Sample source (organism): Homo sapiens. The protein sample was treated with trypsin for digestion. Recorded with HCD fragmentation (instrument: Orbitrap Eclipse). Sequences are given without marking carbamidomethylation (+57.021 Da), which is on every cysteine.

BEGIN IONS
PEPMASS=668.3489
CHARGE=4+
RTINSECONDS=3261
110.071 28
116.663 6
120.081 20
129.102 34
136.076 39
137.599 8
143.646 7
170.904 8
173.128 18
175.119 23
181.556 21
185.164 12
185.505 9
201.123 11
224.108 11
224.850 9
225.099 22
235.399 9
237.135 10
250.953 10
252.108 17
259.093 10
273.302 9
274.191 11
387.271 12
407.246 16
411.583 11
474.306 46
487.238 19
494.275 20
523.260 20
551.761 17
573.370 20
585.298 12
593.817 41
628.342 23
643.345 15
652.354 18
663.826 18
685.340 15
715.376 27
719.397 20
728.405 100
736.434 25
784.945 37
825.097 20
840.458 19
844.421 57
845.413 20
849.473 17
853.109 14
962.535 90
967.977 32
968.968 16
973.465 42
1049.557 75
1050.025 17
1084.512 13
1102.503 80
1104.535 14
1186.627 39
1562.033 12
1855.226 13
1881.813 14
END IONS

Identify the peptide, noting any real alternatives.
LSAREASEEELGLVHSPEYVSLVR (near certain, 99%)

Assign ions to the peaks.
- imm. H, 110.07
- imm. Y, 136.08
- y2 2+, 137.60
- a2, 173.13
- y1, 175.12
- b2, 201.12
- internal HS, 225.10
- internal VH, 237.14
- internal EE, 259.09
- y2, 274.19
- y3, 387.27
- y4, 474.31
- b9 2+, 487.24
- b10 2+, 551.76
- y5, 573.37
- y10-NH3 2+, 585.30
- y10 2+, 593.82
- b6, 628.34
- y11 2+, 643.35
- b7, 715.38
- y6-NH3, 719.40
- y13 2+, 728.41
- y6, 736.43
- y14 2+, 784.95
- y15-H2O 2+, 840.46
- b8, 844.42
- y15 2+, 849.47
- y23 3+, 853.11
- y8, 962.54
- b18 2+, 967.98
- b9, 973.47
- y9, 1049.56
- b10-H2O, 1084.51
- b10, 1102.50
- y10, 1186.63